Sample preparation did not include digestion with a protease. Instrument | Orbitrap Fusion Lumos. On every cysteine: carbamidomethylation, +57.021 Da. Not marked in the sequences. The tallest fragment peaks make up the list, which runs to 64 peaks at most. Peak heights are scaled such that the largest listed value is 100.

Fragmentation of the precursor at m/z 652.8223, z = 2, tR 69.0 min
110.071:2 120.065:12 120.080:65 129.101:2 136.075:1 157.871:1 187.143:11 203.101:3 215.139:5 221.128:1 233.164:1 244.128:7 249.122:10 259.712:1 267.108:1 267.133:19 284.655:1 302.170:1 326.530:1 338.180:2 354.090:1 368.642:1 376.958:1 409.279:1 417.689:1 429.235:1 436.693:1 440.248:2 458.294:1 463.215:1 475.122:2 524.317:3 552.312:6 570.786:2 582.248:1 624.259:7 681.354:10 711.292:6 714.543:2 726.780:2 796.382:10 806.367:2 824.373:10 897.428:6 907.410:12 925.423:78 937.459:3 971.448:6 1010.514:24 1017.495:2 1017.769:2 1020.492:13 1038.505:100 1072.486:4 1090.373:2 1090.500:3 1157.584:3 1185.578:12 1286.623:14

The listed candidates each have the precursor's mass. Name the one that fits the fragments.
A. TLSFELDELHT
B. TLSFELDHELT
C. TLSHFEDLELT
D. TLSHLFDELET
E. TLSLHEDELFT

Candidate E.

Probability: 0.99
Fragment annotation: 120.065 (y1), 267.133 (y2), 1090.500 (y9), 215.139 (b2), 302.170 (b3), 552.312 (b5), 681.354 (b6), 796.382 (b7), 925.423 (b8), 463.215 (b8^2+), 1038.505 (b9), 1185.578 (b10), 249.122 (y2-H2O), 436.693 (y7-H2O^2+), 1072.486 (y9-H2O), 907.410 (b8-H2O), 1020.492 (b9-H2O), 187.143 (a2), 524.317 (a5), 897.428 (a8), 1010.514 (a9), 1157.584 (a10), 267.108 (int HE), 338.180 (int SLH), 110.071 (immonium H), 120.080 (immonium F)